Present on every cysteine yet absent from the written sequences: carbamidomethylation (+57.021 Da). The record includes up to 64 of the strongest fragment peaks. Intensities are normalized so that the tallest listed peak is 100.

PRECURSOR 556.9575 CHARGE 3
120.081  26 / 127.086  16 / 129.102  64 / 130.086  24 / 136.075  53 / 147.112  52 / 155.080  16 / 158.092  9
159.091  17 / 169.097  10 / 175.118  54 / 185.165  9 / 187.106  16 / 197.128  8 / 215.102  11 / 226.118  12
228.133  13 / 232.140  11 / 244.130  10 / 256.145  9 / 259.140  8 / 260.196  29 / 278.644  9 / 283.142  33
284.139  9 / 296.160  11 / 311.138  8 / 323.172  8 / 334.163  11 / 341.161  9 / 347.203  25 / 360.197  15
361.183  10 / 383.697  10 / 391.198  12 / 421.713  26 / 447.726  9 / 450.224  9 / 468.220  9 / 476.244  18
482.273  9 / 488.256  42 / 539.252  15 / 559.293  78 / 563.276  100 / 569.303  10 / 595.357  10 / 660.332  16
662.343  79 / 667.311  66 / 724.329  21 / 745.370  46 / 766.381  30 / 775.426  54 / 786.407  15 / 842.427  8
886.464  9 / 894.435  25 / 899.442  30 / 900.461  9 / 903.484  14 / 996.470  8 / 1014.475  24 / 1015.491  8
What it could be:
1) AATHSAQVQLVSEATR	confident
Modified residues: none
Elemental formula: C69H117N23O25
Precursor error: -5.0 ppm
Bonds covered: 11 of 15
Protein match: UPF0488 protein C8orf33 homolog (Q3U6N9)
Residues: 176-191
Organism: Mus musculus
Labelled peaks: 175.118: y1, 347.203: y3, 476.244: y4, 563.276: y5, 662.343: y6, 775.426: y7, 903.484: y8, 244.130: b3, 468.220: b5, 539.252: b6, 667.311: b7, 334.163: b7++, 766.381: b8, 383.697: b8++, 894.435: b9, 447.726: b9++, 158.092: y1-NH3, 259.140: y2-NH3, 886.464: y8-NH3, 226.118: b3-H2O
Another precursor seems to contribute: VDGPWAQQGR/2 at m/z 557.27, with 215.102: b2, 232.140: y2, 360.197: y3, 488.256: y4, 559.293: y5, 745.370: y6, 842.427: y7, 899.442: y8, 1014.475: y9

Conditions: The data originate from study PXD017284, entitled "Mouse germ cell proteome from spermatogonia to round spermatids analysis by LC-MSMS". Species of origin: Mus musculus. Protease used: trypsin. Instrument: Q Exactive HF; fragmentation: HCD.